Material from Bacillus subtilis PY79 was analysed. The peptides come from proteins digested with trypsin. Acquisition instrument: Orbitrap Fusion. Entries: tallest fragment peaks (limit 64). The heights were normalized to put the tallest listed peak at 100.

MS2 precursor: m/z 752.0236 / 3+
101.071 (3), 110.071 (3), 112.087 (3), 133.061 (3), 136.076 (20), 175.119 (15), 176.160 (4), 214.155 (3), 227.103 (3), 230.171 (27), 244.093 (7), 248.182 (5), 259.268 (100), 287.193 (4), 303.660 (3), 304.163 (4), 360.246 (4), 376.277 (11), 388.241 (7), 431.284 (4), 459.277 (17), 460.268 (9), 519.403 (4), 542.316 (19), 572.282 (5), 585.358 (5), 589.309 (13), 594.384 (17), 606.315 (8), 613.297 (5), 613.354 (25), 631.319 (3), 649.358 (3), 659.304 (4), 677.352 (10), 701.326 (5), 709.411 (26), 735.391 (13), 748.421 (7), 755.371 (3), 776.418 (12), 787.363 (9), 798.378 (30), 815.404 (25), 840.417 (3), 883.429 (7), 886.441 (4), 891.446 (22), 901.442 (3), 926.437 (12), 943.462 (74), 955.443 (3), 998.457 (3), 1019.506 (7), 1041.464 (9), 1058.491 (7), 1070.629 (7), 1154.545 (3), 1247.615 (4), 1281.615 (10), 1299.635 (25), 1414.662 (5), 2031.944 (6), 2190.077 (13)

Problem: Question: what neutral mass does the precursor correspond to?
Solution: Neutral mass: 2253.049 Da; formula: (m/z − 1.00728) × 3.

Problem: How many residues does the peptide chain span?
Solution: It has 18 residues.

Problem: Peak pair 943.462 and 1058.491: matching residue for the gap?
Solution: The step is 115.029; aspartate (D) has residue mass 115.027 and matches it.

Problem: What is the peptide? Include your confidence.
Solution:
#1 [TMT6plex]-GTAM[Oxidation]AYDQIDGAPEERER (99%)

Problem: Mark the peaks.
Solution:
101.071 imm Q
112.087 imm R-NH3
136.076 imm Y
175.119 y1
227.103 internal-PE
230.171 intact tag
244.093 internal-DQ
287.193 b1
304.163 y2
360.246 a2
388.241 b2
431.284 a3
459.277 b3
460.268 y3
542.316 b4-CH4SO
572.282 y4-NH3
589.309 y4
606.315 b4
613.354 b5-CH4SO
649.358 a5
677.352 b5
701.326 y5-NH3
776.418 b6-CH4SO
798.378 y6-NH3
815.404 y6
840.417 b6
886.441 y7
891.446 b7-CH4SO
926.437 y8-NH3
943.462 y8
955.443 b7
1019.506 b8-CH4SO
1041.464 y9-NH3
1058.491 y9
1154.545 y10-NH3
1247.615 b10-CH4SO
1281.615 y11-H2O
1299.635 y11
1414.662 y12